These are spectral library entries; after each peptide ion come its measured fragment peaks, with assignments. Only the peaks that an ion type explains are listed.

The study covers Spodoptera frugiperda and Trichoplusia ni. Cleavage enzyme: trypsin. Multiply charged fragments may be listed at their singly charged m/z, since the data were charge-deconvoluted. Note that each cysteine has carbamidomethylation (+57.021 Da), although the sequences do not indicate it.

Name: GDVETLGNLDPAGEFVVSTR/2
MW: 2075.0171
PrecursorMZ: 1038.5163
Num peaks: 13
175.1185 2 y1
272.1205 2 b3
363.1995 10 y3
502.2180 3 b5
615.3065 2 b6
708.4077 2 y6
894.4638 8 y8
1045.5339 3 y10-NH3
1062.5590 100 y10
1177.5737 22 y11
1290.6705 10 y12
1404.7257 3 y13
1461.7427 16 y14
P(correct): 0.99